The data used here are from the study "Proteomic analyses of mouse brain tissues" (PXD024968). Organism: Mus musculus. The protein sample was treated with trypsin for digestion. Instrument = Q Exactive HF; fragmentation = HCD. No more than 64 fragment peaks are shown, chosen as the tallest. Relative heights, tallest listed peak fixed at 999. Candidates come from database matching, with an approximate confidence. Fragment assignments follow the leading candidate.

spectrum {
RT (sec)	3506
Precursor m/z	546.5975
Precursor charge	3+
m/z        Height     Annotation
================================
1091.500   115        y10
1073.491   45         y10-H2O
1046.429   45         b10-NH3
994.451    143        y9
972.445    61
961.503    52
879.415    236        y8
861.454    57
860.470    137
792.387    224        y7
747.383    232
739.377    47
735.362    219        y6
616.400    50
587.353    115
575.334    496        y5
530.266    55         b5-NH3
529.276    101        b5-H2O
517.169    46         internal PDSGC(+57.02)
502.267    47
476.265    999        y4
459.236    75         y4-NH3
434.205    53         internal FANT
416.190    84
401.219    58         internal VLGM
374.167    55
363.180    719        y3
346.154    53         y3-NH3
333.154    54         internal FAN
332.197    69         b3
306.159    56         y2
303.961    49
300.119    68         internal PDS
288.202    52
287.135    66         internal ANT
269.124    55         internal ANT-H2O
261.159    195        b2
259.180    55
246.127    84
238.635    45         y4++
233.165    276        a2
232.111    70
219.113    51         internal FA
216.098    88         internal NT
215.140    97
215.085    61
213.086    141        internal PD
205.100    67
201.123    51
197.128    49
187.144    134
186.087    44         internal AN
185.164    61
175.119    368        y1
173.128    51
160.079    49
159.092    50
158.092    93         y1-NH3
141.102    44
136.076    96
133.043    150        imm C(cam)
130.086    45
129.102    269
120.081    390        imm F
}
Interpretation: IFANTPDSGC(+57.02)VLGMR
Reliability: high
PTMs: carbamidomethylation on C10
Molecular formula: C69H112N20O22S2
Backbone bonds with an ion: 12 of 14
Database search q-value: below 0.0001
Precursor neutral mass: 1636.771 Da